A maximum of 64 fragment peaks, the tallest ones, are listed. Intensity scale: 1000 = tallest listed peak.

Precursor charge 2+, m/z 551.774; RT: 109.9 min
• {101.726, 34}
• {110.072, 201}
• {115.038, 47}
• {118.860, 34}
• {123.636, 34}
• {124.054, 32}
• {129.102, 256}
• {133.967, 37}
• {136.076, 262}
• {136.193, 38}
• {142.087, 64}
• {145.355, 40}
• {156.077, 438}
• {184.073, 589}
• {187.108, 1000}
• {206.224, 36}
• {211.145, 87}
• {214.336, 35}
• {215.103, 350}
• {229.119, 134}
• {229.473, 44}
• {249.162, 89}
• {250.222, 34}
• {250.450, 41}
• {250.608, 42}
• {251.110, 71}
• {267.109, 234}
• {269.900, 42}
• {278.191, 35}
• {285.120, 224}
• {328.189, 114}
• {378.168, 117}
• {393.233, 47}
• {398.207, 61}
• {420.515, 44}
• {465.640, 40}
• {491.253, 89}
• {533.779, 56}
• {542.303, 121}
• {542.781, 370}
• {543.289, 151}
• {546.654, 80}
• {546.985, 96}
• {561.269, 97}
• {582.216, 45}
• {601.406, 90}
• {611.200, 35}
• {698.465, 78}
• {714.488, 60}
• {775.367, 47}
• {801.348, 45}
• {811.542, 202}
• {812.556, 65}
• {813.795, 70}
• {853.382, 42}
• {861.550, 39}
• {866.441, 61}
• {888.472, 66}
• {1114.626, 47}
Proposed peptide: DVLDVYIEH
Certainty: very strong, 99%
Mods: none
Molecular formula: C50H75N11O17
Theoretical neutral mass: 1101.5342 Da
Intensity explained: 48%
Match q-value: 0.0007
Source protein: DNA replication licensing factor MCM7 (MCM7, P33993)
Measured neutral mass: 1101.533 Da
Residues whose order the peaks leave open: D1-V2, D4-V5
Peak labels: 187.108 is a2; 156.077 is y1; 215.103 is b2; 136.076 is immonium Y; 267.109 is y2-H2O; 285.120 is y2; 110.072 is immonium H; 229.119 is internal LD; 378.168 is internal DVY; 328.189 is b3; 561.269 is y4; 491.253 is internal LDVY; 398.207 is y3; 775.367 is y6

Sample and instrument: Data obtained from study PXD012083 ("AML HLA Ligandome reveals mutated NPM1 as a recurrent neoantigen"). Source organism: Homo sapiens. Recorded for this sample: material: peripheral blood mononuclear cells; clinical group: acute myeloid leukemia; extract: HLA-bound peptides (immunoprecipitation). The peptides were analyzed without enzymatic digestion. Fragment ions were generated by HCD.